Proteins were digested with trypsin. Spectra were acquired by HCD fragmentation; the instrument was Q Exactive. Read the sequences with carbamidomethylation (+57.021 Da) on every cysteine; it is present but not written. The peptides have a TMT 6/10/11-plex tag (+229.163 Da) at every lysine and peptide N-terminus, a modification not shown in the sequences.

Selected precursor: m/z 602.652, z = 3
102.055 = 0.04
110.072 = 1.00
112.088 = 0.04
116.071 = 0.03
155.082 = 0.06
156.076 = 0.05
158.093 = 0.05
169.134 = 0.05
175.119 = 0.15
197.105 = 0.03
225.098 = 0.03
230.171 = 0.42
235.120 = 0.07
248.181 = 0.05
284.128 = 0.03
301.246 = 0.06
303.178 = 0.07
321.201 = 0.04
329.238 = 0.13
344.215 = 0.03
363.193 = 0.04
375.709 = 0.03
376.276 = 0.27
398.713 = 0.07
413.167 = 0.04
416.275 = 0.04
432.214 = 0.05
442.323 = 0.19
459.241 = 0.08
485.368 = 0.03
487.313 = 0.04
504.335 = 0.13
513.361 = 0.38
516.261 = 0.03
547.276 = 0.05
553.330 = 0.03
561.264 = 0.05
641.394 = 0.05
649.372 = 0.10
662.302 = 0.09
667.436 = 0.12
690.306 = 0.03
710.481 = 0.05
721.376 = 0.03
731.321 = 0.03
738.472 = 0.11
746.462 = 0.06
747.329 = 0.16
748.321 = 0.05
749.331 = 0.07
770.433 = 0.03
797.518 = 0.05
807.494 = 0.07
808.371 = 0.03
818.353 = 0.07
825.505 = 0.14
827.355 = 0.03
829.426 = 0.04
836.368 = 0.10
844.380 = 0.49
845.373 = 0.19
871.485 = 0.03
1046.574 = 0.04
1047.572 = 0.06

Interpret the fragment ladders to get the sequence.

The uncharged mass of the precursor at m/z 602.652 (3+) is 1804.934 Da.

y ladder from the C-terminus, baseline water + proton = 19.018:
y1 175.119: +156.101 = R
y? 303.178: +128.059 = tentatively Q, or A + G, order unknown
y? 561.264: +258.086 = maybe E + E
y? 690.306: +129.042 = E
y? 747.329: +57.023 = G
y? 844.380: +97.051 = P
Spacing between the final y ion and MH+: 961.56 = a stretch that the mass alone does not identify

b ions in order from the N-terminus, measured from a proton (1.007):
b1 329.238: +328.231 = V with the terminal +229.16
b2 442.323: +113.085 = L/I
b3 513.361: +71.038 = A
b5 667.436: +154.075 = tentatively G + P, order unknown
b6 738.472: +71.036 = A
b7 825.505: +87.033 = S

Joining the ladders at b 825.505 and y 844.380: 137.06 = H

The steps fix VLA(154.075 Da)ASHPGE(258.086 Da)(128.059 Da)R, where a mass stands for residues that they leave open. I and L are not distinguished.

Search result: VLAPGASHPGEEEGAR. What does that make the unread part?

Gap 154.075 -> PG (154.074)
Gap 258.086 -> EE (258.085)
Gap 128.059 -> GA (128.059)
Peptide mass: 1804.927 Da (calculated).

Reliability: 99%
Fragment matches: 102.055 = Imm-E; 110.072 = Imm-H; 112.088 = Imm-R-NH3; 155.082 = internal PG; 158.093 = y1-NH3; 175.119 = y1; 197.105 = internal SH-CO; 225.098 = internal SH; 230.171 = intact tag; 235.120 = internal HP; 301.246 = a1; 303.178 = y3; 329.238 = b1; 413.167 = internal PGEE; 442.323 = b2; 485.368 = a3; 513.361 = b3; 561.264 = y5; 667.436 = b5; 690.306 = y6; 710.481 = a6; 738.472 = b6; 747.329 = y7; 807.494 = b7-H2O; 825.505 = b7; 827.355 = y8-NH3; 844.380 = y8